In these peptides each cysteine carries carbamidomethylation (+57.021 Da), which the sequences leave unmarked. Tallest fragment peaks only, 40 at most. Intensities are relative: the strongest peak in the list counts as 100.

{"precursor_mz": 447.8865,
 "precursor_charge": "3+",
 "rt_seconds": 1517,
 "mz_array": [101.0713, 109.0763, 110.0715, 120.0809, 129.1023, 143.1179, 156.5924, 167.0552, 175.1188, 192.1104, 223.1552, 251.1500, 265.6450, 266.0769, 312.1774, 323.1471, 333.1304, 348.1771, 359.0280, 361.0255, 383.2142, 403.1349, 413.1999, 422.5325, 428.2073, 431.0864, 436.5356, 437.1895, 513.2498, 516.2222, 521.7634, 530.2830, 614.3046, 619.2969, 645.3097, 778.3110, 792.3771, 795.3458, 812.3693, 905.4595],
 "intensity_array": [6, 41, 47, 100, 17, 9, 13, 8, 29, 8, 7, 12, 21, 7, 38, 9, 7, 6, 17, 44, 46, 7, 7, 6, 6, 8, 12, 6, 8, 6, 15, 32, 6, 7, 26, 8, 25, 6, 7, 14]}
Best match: NGQHLFDFAHR
Estimated probability: 0.99
Also possible: none
PTMs: none; Elemental formula: C60H84N20O16; Theoretical neutral mass: 1340.6374 Da; Precursor error: +0.2 ppm; Matched intensity: 68%; Protein's organism: Homo sapiens; Order not fixed by the main ion series: G2-Q3
Ion assignments: y1 +R = 175.1188; y2 +H = 312.1774; y2^2 = 156.5924; y3 +A = 383.2142; y3^2 = 192.1104; y4 +F = 530.2830; y4^2 = 265.6450; y5 +D = 645.3097; y6 +F = 792.3771; y7 +L = 905.4595; y8^2 +H = 521.7634; y8^3 = 348.1771; y10^2 +GQ = 614.3046; b4 = 437.1895; b7 +LFD = 812.3693; b7-NH3 = 795.3458; int. HL-CO = 223.1552; int. HL = 251.1500; int. GQH = 323.1471; imm(Q) = 101.0713; imm(H) = 110.0715; imm(F) = 120.0809

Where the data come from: The sample derives from Homo sapiens. Recorded for this sample: run type: fraction series; strain: MHCC97H; material: cells; health: hepatocellular carcinoma; method: Q Exactive, data-dependent LC-MS/MS; fraction: fraction 10. Peptides were fragmented with HCD.